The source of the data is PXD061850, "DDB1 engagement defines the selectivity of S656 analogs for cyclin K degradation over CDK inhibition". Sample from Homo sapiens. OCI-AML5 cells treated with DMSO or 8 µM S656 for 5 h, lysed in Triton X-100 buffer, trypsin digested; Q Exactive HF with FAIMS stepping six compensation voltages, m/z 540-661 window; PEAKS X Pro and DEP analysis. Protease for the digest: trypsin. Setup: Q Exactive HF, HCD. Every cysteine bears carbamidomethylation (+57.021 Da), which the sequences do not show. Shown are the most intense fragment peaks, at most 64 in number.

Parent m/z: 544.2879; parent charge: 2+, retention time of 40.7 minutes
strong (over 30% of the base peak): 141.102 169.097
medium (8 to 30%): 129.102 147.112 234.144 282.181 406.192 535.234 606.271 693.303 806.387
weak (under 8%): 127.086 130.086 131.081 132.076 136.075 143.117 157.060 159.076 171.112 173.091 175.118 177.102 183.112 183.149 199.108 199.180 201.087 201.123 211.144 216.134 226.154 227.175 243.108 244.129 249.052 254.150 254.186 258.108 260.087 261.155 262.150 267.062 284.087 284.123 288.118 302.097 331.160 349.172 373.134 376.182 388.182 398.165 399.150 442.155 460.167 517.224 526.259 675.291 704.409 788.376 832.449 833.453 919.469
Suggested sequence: [+26.0157]-AAIISAEGDSK
Chance of being right: 85%
Alternatives: none in contention
PTMs: an acetaldehyde adduct on the N-terminus; Precursor error: +5.1 ppm; Matched intensity: 83%; Bond coverage: 9 of 10; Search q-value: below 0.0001; From protein: Prohibitin 1 (PHB1, P35232); Location: 209-219; Precursor neutral mass: 1086.561 Da
Marked peaks:
- y1-H2O, 129.102
- y1-NH3, 130.086
- internal SA-CO, 131.081
- a2, 141.102
- y1, 147.112
- internal SA, 159.076
- b2, 169.097
- internal AE-CO, 173.091
- internal IS-H2O, 183.112
- internal II-CO, 199.180
- internal AE, 201.087
- internal IS, 201.123
- y2-H2O, 216.134
- internal II, 227.175
- y2, 234.144
- a3, 254.186
- internal AEG, 258.108
- internal GDS, 260.087
- b3, 282.181
- internal EGD-H2O, 284.087
- internal SAE, 288.118
- internal EGD, 302.097
- y3-H2O, 331.160
- y3, 349.172
- internal AEGD, 373.134
- y4-H2O, 388.182
- y4, 406.192
- y5-H2O, 517.224
- y5, 535.234
- y6, 606.271
- y7-H2O, 675.291
- y7, 693.303
- y8-H2O, 788.376
- y8, 806.387
- y9, 919.469